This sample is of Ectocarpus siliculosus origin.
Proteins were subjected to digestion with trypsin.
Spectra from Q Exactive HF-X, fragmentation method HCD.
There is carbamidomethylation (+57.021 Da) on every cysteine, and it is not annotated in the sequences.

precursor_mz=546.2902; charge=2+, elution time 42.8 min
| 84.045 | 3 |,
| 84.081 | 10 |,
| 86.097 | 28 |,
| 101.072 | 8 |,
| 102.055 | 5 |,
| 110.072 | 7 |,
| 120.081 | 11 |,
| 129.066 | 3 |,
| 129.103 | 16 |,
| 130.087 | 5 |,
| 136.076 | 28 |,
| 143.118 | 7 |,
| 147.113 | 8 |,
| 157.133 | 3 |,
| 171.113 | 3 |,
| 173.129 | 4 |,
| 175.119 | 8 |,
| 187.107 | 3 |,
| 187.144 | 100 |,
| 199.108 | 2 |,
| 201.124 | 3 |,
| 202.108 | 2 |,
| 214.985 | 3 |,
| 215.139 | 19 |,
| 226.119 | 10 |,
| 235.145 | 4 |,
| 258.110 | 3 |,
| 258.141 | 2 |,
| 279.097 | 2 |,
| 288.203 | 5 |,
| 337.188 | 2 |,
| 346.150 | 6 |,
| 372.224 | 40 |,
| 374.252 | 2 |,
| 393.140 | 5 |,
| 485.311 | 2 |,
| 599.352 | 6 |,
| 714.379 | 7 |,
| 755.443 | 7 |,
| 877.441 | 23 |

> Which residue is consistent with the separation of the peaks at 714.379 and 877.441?
With a residue mass of 163.063, tyrosine (Y) matches the gap of 163.062.

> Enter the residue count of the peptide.
9 residues in total.

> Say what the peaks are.
147.113 y1+ +K; 372.224 y3+ +PQ; 485.311 y4+ +L; 599.352 y5+ +N; 714.379 y6+ +D; 877.441 y7+ +Y; 215.139 b2+ +TL; 129.103 y1-H2O+; 130.087 y1-NH3+; 187.144 a2+; 226.119 internal-PQ; 279.097 internal-YD; 393.140 internal-YDN; 84.045 Imm-Q-NH3; 84.081 Imm-K-NH3; 86.097 Imm-L/I; 101.072 Imm-Q; 136.076 Imm-Y

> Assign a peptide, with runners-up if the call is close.
TLYDNLPQK (0.99)

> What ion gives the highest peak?
The peak at m/z 187.144 is a2+: the first 2 residues (TL), charge 1+, minus CO.